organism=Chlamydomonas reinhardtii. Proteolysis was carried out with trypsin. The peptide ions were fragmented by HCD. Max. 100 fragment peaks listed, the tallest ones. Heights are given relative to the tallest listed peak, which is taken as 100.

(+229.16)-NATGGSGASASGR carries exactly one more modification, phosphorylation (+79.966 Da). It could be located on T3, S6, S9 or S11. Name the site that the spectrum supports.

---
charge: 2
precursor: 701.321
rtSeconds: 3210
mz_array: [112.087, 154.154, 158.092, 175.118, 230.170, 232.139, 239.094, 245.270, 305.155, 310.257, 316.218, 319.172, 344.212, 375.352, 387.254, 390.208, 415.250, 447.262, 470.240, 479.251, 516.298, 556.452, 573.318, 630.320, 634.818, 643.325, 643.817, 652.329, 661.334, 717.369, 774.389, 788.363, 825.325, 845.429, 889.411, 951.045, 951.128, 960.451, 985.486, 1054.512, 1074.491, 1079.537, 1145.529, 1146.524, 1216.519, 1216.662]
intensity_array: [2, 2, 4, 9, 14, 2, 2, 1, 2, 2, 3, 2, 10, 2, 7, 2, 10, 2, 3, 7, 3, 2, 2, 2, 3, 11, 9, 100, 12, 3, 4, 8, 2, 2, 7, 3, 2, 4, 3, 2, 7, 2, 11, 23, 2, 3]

Answer: S9 ((+229.16)-NATGGSGAS(+79.97)ASGR). Take y3+ at 319.172 and y4+ at 390.208: this evidence fits S9 and not S11. The observation of b6+ at 717.369, b7+ at 774.389 and b8+ at 845.429 is consistent with S9 and inconsistent with S6. Supporting ion data: b3+ at 516.298, b6+ at 717.369 and b7+ at 774.389. Fit: S9, not T3.

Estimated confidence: 0.99
Fragment annotation:
y1+ 175.118
y2+ 232.139
y3+ 319.172
y4+ 390.208
b1+ 344.212
b2+ 415.250
b3+ 516.298
b4+ 573.318
b6+ 717.369
b7+ 774.389
b8+ 845.429
y1-NH3+ 158.092
y10-H3PO4+ 788.363
y11-H3PO4+ 889.411
y12-H3PO4+ 960.451
b10-H3PO4+ 985.486
a1+ 316.218
a2+ 387.254
p-H3PO4++ 652.329
imm(R-NH3) 112.087
whole tag 230.170